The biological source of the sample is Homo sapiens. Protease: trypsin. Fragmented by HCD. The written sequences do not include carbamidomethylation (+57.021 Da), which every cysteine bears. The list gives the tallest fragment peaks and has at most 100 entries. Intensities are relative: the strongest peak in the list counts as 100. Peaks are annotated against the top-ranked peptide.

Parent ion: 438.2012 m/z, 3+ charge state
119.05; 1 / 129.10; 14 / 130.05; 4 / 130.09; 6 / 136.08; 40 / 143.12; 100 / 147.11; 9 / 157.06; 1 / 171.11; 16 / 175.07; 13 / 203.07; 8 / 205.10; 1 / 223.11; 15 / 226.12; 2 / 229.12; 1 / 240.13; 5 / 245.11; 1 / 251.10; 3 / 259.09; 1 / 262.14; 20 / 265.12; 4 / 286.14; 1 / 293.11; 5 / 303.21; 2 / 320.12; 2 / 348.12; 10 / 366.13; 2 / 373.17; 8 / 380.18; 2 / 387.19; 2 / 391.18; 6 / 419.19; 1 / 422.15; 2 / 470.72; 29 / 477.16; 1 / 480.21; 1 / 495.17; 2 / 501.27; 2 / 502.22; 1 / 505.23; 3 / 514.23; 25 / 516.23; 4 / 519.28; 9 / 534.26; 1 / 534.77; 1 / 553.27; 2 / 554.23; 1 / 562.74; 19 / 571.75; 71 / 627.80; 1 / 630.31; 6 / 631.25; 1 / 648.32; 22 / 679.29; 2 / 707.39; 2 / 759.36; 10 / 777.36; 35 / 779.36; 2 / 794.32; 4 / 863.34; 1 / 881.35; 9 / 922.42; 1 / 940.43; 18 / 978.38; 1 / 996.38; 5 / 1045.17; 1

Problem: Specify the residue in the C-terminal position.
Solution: K = lysine.

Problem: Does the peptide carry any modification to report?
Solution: No, there is none to report.

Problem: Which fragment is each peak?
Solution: 147.11 -> y1 +K; 262.14 -> y2 +D; 391.18 -> y3 +E; 519.28 -> y4 +K; 648.32 -> y5 +E; 777.36 -> y6 +E; 940.43 -> y7 +Y; 470.72 -> y7(2+); 514.23 -> y8(2+) +S; 571.75 -> y9(2+) +D; 419.19 -> y10(3+) +L; 171.11 -> b2 +GL; 286.14 -> b3 +D; 373.17 -> b4 +S; 794.32 -> b7 +YEE; 922.42 -> b8 +K; 129.10 -> y1-H2O; 130.09 -> y1-NH3; 245.11 -> y2-NH3; 501.27 -> y4-H2O; 630.31 -> y5-H2O; 759.36 -> y6-H2O; 380.18 -> y6-H2O(2+); 505.23 -> y8-H2O(2+); 562.74 -> y9-H2O(2+); 143.12 -> a2; 175.07 -> internal DS-CO; 203.07 -> internal DS; 223.11 -> internal SY-CO; 229.12 -> internal LD; 251.10 -> internal SY; 259.09 -> internal EE; 265.12 -> internal YE-CO; 293.11 -> internal YE; 348.12 -> internal DSY-H2O; 366.13 -> internal DSY; 387.19 -> internal EEK; 422.15 -> internal YEE; 495.17 -> internal DSYE; 502.22 -> internal EKED; 516.23 -> internal EEKE; 136.08 -> imm(Y)

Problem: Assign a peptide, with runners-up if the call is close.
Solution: GLDSYEEKEDK (confidence 0.99)